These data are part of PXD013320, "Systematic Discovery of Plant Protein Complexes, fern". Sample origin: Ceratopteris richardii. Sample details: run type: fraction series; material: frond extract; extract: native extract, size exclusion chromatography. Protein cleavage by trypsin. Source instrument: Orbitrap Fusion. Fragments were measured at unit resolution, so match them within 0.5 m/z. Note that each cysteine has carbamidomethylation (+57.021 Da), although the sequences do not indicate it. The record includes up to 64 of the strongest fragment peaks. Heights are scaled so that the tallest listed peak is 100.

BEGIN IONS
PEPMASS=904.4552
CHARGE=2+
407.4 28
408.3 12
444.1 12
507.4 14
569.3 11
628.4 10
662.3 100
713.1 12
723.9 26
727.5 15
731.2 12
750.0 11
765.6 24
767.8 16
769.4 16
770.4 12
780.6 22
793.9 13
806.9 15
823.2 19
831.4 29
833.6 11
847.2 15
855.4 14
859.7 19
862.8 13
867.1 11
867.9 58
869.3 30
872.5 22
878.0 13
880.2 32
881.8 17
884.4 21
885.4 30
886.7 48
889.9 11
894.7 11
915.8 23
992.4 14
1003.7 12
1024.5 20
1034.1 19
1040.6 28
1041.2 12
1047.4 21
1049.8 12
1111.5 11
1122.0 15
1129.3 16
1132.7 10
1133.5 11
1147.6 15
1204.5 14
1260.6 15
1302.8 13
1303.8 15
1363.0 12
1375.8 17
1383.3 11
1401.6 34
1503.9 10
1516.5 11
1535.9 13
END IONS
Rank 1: VYVANEEGNAVGVVTMR (near certain)
Elemental formula: C77H126N22O26S
Error: +1.3 ppm
Organism: Ceratopteris richardii
Measured neutral mass: 1806.896 Da
Peak assignments:
- 662.3: y6
- 723.9: y14^2+
- 1003.7: y10
- 1047.4: b10
- 1132.7: y11
- 1302.8: b13
- 1375.8: y13
- 1401.6: b14